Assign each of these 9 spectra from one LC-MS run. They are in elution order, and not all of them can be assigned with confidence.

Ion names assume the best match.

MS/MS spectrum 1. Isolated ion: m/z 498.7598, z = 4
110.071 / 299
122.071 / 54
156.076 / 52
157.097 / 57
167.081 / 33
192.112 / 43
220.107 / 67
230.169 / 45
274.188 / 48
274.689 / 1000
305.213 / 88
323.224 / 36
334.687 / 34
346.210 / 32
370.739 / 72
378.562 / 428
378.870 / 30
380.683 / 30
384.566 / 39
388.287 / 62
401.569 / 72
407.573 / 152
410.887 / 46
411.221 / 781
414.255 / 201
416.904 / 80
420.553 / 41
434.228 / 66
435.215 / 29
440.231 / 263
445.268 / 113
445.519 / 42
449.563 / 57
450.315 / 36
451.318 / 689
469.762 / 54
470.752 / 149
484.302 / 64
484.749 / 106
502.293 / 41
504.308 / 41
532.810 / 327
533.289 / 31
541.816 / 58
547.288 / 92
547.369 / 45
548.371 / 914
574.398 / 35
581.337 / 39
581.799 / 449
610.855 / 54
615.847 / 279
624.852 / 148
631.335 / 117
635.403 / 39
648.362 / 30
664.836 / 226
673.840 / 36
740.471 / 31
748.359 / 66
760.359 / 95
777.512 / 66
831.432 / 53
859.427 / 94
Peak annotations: 451.318 [y1+ +K(tmtpro)]; 548.371 [y2+ +P]; 274.689 [y2++]; 635.403 [y3+ +S]; 574.398 [b2+ +(tmtpro)-RL]; 547.288 [b7++]; 740.471 [b4-H3PO4+]; 370.739 [b4-H3PO4++]; 414.255 [b5-H3PO4++]; 581.799 [b8-H3PO4++]; 673.840 [b10-H3PO4++]; 305.213 [whole tag]
Top candidate: (tmtpro)-RLPS(ph)SPAS(ph)PSPK(tmtpro) 55%; else (tmtpro)-RLPSS(ph)PAS(ph)PSPK(tmtpro) 35%
Too few site-determining ions to place the modification firmly.

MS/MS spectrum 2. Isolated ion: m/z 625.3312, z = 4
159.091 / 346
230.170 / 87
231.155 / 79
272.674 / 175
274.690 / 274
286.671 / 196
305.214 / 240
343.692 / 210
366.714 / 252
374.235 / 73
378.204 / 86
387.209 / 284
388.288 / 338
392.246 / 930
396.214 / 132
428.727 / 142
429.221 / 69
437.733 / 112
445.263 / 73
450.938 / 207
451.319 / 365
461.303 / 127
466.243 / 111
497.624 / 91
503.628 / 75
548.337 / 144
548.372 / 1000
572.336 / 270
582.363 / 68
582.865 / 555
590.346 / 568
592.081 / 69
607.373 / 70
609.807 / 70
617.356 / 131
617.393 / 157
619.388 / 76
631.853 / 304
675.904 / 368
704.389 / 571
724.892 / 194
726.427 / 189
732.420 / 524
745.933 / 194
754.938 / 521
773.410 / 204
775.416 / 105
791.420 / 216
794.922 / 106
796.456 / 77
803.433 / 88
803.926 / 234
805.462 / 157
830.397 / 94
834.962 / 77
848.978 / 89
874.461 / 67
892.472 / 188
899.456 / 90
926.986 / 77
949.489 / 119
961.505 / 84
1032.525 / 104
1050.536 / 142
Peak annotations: 451.319 [y1+ +K(tmtpro)]; 548.372 [y2+ +P]; 274.690 [y2++]; 830.397 [y4+ +DS(ph)]; 631.853 [y5++ +K(tmtpro)]; 724.892 [y6++ +W]; 775.416 [y7++ +T]; 803.926 [y8++ +G]; 392.246 [b1+ +(tmtpro)-S]; 590.346 [b3+ +PT]; 704.389 [b4+ +N]; 791.420 [b5+ +S]; 892.472 [b6+ +T]; 949.489 [b7+ +G]; 1050.536 [b8+ +T]; 834.962 [b10++ +WK(tmtpro)]; 617.393 [y3-H3PO4+]; 732.420 [y4-H3PO4+]; 366.714 [y4-H3PO4++]; 582.865 [y5-H3PO4++]; 675.904 [y6-H3PO4++]; 726.427 [y7-H3PO4++]; 754.938 [y8-H3PO4++]; 794.922 [y8-H2O++]; 805.462 [y9-H3PO4++]; 848.978 [y10-H3PO4++]; 572.336 [b3-H2O+]; 773.410 [b5-H2O+]; 874.461 [b6-H2O+]; 1032.525 [b8-H2O+]; 926.986 [b12-H3PO4++]; 461.303 [a2+]; 548.337 [internal K(tmtpro)D]; 619.388 [internal WK(tmtpro)]; 159.091 [immonium W]; 305.214 [whole tag]
Top candidate: (tmtpro)-SPTNSTGTWK(tmtpro)DS(ph)PK(tmtpro) 99%

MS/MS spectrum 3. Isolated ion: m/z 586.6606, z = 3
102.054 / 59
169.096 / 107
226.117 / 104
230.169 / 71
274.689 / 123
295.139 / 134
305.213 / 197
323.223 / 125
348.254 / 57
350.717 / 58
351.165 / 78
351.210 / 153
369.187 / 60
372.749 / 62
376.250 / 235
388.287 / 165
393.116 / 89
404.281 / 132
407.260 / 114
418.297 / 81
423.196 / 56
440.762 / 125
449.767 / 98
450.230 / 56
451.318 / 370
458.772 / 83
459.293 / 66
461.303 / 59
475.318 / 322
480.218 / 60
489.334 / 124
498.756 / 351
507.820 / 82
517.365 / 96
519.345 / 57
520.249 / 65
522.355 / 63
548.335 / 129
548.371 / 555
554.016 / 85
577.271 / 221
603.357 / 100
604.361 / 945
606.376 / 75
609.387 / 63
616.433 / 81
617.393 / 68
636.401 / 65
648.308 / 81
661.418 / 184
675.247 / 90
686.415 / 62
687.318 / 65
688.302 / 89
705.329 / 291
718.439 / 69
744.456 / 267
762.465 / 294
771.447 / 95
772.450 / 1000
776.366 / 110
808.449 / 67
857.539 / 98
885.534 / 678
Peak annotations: 451.318 [y1+ +K(tmtpro)]; 548.371 [y2+ +P]; 274.689 [y2++]; 450.230 [y5++ +PSS(ph)]; 498.756 [y6++ +P]; 404.281 [b1+ +(tmtpro)-V]; 461.303 [b2+ +G]; 548.335 [b3+ +S]; 661.418 [b4+ +L]; 762.465 [b5+ +T]; 617.393 [y3-H3PO4+]; 449.767 [y6-H3PO4++]; 744.456 [b5-H2O+]; 305.213 [whole tag]
Top candidate: (tmtpro)-VGSLTPPSS(ph)PK(tmtpro) 90%; else (tmtpro)-VGSLTPPS(ph)SPK(tmtpro) 10%
Too few site-determining ions to place the modification firmly.

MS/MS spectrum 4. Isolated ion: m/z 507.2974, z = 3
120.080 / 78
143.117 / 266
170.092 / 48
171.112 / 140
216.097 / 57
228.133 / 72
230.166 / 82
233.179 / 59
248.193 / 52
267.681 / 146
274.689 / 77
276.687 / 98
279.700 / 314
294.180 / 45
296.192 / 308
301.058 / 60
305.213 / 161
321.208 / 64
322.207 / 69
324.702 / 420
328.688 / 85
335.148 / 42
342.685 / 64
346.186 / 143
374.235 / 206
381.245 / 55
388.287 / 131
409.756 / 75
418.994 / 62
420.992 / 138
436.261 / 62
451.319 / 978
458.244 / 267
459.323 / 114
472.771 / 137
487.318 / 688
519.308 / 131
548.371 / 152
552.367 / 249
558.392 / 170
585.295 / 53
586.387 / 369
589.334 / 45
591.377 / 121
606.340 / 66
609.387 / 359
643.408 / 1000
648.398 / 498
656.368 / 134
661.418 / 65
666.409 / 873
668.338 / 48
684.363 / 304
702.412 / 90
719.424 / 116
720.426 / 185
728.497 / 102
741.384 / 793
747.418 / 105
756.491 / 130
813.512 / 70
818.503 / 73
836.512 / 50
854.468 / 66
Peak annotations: 451.319 [y1+ +K(tmtpro)]; 552.367 [y2+ +T]; 276.687 [y2++]; 609.387 [y3+ +G]; 666.409 [y4+ +G]; 836.512 [y6+ +GL]; 585.295 [b2+ +(tmtpro)-S(ph)L]; 684.363 [b3+ +V]; 741.384 [b4+ +G]; 854.468 [b5+ +L]; 267.681 [y2-H2O++]; 591.377 [y3-H2O+]; 296.192 [y3-H2O++]; 648.398 [y4-H2O+]; 324.702 [y4-H2O++]; 381.245 [y5-H2O++]; 818.503 [y6-H2O+]; 409.756 [y6-H2O++]; 487.318 [b2-H3PO4+]; 586.387 [b3-H3PO4+]; 643.408 [b4-H3PO4+]; 756.491 [b5-H3PO4+]; 813.512 [b6-H3PO4+]; 656.368 [a3+]; 143.117 [internal GL-CO]; 171.112 [internal GL]; 216.097 [internal GGT]; 228.133 [internal GLG]; 305.213 [whole tag]
Top candidate: (tmtpro)-S(ph)LVGLGGTK(tmtpro) 99%

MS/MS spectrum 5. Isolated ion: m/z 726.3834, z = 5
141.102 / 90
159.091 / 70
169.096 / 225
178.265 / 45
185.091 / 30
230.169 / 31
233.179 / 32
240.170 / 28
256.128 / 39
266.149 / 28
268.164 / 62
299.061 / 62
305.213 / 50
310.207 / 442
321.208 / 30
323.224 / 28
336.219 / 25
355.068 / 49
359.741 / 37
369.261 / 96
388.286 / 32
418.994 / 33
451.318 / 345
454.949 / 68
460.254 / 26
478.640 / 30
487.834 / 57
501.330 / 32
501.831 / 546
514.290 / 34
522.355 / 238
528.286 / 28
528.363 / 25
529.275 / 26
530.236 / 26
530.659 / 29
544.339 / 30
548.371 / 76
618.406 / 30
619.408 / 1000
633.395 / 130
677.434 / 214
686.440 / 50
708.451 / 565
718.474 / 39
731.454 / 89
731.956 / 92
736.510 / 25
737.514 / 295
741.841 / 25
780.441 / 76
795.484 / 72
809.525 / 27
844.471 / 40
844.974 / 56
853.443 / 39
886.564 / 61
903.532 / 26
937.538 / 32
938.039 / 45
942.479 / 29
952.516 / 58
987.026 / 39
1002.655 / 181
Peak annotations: 451.318 [y1+ +K(tmtpro)]; 522.355 [y2+ +A]; 619.408 [y3+ +P]; 310.207 [y3++]; 718.474 [y4+ +V]; 359.741 [y4++]; 886.564 [y6+ +PA]; 737.514 [b1+ +(tmtpro)-K(tmtpro)]; 369.261 [b1++]; 1002.655 [b4+ +PPA]; 501.831 [b4++]; 780.441 [b9++]; 844.471 [b10++ +Q]; 633.395 [b7-H3PO4++]; 731.454 [b9-H3PO4++]; 795.484 [b10-H3PO4++]; 987.026 [b13-NH3++]; 141.102 [internal PA-CO]; 169.096 [internal PA]; 185.091 [internal SP]; 266.149 [internal PPA]; 268.164 [internal PAV]; 460.254 [internal PPAPP]; 159.091 [immonium W]; 305.213 [whole tag]; 731.956 [b9-H3PO4++ iso1]; 844.974 [b10++ iso1]
Top candidate: (tmtpro)-K(tmtpro)PPAPPS(ph)PVQSQSPSTNWS(ph)PAVPAK(tmtpro) 50%; else (tmtpro)-K(tmtpro)PPAPPS(ph)PVQSQS(ph)PSTNWSPAVPAK(tmtpro) 30%; else (tmtpro)-K(tmtpro)PPAPPS(ph)PVQSQSPS(ph)TNWSPAVPAK(tmtpro) 5%
Too few site-determining ions to place the modification firmly.

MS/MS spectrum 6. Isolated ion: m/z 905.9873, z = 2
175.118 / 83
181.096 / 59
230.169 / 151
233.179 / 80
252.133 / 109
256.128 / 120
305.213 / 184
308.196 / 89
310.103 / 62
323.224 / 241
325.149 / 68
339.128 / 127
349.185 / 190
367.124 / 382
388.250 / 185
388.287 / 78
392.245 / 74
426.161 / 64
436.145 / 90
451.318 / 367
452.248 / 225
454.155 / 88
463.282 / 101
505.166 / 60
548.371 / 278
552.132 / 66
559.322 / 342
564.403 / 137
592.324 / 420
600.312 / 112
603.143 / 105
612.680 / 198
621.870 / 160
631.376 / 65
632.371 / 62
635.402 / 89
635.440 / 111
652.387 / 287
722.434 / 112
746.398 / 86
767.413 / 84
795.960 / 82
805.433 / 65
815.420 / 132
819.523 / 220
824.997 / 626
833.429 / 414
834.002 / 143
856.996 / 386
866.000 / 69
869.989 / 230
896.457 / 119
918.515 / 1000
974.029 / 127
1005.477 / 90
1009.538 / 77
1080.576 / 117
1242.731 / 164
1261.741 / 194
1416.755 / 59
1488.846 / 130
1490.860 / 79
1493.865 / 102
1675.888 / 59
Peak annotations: 451.318 [y1+ +K(tmtpro)]; 548.371 [y2+ +P]; 635.402 [y3+ +S]; 722.434 [y4+ +S]; 452.248 [b1+ +(tmtpro)-M(ox)]; 1261.741 [y9-H3PO4+]; 631.376 [y9-H3PO4++]; 632.371 [b3-CH4SO+]; 856.996 [precursor-H3PO4++]; 305.213 [whole tag]
Top candidate: (tmtpro)-M(ox)PFLS(ph)ISSPK(tmtpro) 95%

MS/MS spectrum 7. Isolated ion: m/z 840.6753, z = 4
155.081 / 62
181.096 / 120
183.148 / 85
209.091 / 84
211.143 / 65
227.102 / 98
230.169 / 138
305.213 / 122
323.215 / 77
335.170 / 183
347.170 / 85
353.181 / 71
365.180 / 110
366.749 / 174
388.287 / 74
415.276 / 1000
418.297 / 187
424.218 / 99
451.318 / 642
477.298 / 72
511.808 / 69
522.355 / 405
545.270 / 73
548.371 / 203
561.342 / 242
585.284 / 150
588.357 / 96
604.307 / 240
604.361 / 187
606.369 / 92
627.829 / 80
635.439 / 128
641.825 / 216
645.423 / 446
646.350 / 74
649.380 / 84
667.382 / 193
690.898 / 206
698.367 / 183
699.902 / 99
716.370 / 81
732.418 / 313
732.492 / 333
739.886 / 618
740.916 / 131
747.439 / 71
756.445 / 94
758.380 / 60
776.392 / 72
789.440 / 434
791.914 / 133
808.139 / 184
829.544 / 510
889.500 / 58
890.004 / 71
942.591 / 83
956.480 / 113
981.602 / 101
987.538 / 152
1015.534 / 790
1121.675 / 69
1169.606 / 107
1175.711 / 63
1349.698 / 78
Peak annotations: 451.318 [y1+ +K(tmtpro)]; 522.355 [y2+ +A]; 635.439 [y3+ +L]; 732.492 [y4+ +P]; 366.749 [y4++]; 829.544 [y5+ +P]; 415.276 [y5++]; 606.369 [y9++]; 418.297 [b1+ +(tmtpro)-L]; 604.361 [b3+ +GE]; 732.418 [b4+ +Q]; 789.440 [b5+ +G]; 1015.534 [b7+ +PE]; 1169.606 [b9+ +PG]; 1349.698 [b11-H3PO4+]; 987.538 [a7+]; 155.081 [internal GP]; 183.148 [internal PL-CO]; 209.091 [internal PE-H2O]; 211.143 [internal PL]; 227.102 [internal PE]; 305.213 [whole tag]
Top candidate: (tmtpro)-LGEQGPEPGPT(ph)PPQT(ph)PTPPSTPPLAK(tmtpro) 35%; else (tmtpro)-LGEQGPEPGPT(ph)PPQTPT(ph)PPSTPPLAK(tmtpro) 25%; else (tmtpro)-LGEQGPEPGPTPPQT(ph)PT(ph)PPSTPPLAK(tmtpro) 15%
Too few site-determining ions to place the modification firmly.

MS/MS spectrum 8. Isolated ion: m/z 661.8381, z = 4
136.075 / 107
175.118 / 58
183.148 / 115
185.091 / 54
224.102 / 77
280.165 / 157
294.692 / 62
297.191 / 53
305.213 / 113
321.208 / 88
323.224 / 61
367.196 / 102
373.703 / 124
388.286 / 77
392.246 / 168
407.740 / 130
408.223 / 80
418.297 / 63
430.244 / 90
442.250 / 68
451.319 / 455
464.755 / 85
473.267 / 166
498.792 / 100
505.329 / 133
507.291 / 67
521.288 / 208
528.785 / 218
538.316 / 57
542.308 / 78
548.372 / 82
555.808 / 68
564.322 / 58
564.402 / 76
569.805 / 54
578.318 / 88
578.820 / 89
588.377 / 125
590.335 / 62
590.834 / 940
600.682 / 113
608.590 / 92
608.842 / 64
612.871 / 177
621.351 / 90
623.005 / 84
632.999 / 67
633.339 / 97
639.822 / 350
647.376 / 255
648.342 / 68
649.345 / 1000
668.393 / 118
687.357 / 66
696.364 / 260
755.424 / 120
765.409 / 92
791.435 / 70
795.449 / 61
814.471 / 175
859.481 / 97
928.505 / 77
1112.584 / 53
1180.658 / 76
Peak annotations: 451.319 [y1+ +K(tmtpro)]; 588.377 [y2+ +H]; 294.692 [y2++]; 814.471 [y4+ +PE]; 407.740 [y4++]; 639.822 [y8++]; 696.364 [y9++ +L]; 392.246 [b1+ +(tmtpro)-S]; 521.288 [b2+ +E]; 649.345 [b3+ +Q]; 859.481 [b5+ +PL]; 442.250 [y5-H3PO4++]; 498.792 [y6-H3PO4++]; 542.308 [y7-H3PO4++]; 1180.658 [y8-H3PO4+]; 590.834 [y8-H3PO4++]; 647.376 [y9-H3PO4++]; 687.357 [y9-H2O++]; 928.505 [b6-H3PO4+]; 621.351 [a3+]; 185.091 [internal PS]; 305.213 [whole tag]
Top candidate: (tmtpro)-SEQPLS(ph)QVLPSLS(ph)PEHK(tmtpro) 99%

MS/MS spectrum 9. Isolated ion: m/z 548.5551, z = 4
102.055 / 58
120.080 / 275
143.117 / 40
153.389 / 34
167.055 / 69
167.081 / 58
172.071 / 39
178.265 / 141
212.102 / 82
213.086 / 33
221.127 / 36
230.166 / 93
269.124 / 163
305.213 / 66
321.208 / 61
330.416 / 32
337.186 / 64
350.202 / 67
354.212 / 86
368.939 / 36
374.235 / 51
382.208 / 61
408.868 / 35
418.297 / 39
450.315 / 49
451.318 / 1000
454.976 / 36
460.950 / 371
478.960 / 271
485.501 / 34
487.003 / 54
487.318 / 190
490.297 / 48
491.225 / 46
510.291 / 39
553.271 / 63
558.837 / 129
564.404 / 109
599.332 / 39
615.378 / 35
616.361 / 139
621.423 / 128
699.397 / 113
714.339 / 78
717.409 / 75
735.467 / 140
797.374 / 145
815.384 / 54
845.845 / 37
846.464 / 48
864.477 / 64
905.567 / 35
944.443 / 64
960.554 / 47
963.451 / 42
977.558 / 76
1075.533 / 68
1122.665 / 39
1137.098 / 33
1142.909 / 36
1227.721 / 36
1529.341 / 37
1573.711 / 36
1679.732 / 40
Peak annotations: 451.318 [y1+ +K(tmtpro)]; 564.404 [y2+ +I]; 621.423 [y3+ +G]; 735.467 [y4+ +N]; 905.567 [y6+ +GI]; 558.837 [y8++ +PN]; 615.378 [y9++ +L]; 714.339 [b3+ +(tmtpro)-S(ph)LE]; 815.384 [b4+ +T]; 1075.533 [b6+ +FL]; 487.318 [b2-H3PO4+]; 616.361 [b3-H3PO4+]; 717.409 [b4-H3PO4+]; 797.374 [b4-H2O+]; 864.477 [b5-H3PO4+]; 944.443 [b5-H2O+]; 977.558 [b6-H3PO4+]; 172.071 [internal NG]; 212.102 [internal PN]; 269.124 [internal PNG]; 382.208 [internal LPNG]; 553.271 [internal PNGING]; 102.055 [immonium E]; 120.080 [immonium F]; 305.213 [whole tag]
Top candidate: (tmtpro)-S(ph)LETFLPNGINGIK(tmtpro) 99%

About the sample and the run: TMT-labelled peptides enriched for phosphopeptides (pS/pT/pY), fractionated, analysed by LC-MS with a 180 min gradient. Conditions of this sample: fraction: 1. Digestion of the proteins employed trypsin. The fragmentation method was HCD.